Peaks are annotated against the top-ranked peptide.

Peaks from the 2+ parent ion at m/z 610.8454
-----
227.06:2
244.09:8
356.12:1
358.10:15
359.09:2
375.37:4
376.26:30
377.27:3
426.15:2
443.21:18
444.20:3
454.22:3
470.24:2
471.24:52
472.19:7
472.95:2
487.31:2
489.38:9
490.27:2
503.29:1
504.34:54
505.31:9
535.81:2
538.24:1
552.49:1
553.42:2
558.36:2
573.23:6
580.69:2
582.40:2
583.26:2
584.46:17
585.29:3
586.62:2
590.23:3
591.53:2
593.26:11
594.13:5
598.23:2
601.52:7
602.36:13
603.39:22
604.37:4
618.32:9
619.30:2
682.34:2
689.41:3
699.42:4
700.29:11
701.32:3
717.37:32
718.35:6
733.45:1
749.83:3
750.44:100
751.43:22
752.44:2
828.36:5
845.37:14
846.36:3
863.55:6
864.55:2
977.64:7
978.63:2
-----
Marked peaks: {"y1": 376.26, "y2": 504.34, "y3": 603.39, "y4": 750.44, "y5": 863.55, "y6": 977.64, "y6(2+)": 489.38, "y7(2+)": 553.42, "b2": 244.09, "b3": 358.10, "b4": 471.24, "b5": 618.32, "b6": 717.37, "b7": 845.37, "y2-17": 487.31, "b2-17": 227.06, "b4-17": 454.22, "b6-18": 699.42, "b6-17": 700.29, "b7-17": 828.36, "a4": 443.21, "a6": 689.41, "b3 13C": 359.09, "y1 13C": 377.27, "b4 13C": 472.19, "y2 13C": 505.31, "y3 13C": 604.37, "b5 13C": 619.30, "b6-17 13C": 701.32, "b6 13C": 718.35, "y4 13C": 751.43, "b7 13C": 846.36, "y5 13C": 864.55, "y6 13C": 978.63}
Peptide call: DQNIFVQK(tmt)
Probability: 99%
PTMs: a TMT 6/10/11-plex tag on K8; Formula: C52[13C]4H90N13[15N]O16; Monoisotopic mass: 1219.6764 Da; Precursor mass error: -0.1 ppm; Explained intensity: 81%; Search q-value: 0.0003; From protein: Biliverdin reductase A (BLVRA, P53004); Location: 254-261

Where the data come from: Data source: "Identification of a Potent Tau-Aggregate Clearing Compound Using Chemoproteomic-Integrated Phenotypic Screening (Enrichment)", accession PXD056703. Source species: Homo sapiens. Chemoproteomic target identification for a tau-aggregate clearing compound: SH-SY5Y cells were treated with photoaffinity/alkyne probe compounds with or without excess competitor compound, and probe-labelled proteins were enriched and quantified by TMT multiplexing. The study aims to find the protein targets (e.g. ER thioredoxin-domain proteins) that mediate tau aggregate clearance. Experimental condition: strain: SH-SY5Y; material: cell lysate; extract: streptavidin enrichment of probe-labelled proteins. Proteins were digested with trypsin. The spectra come from Orbitrap Fusion Lumos, and fragmentation was by CID. The fragment scans are low resolution (about ±0.5 m/z).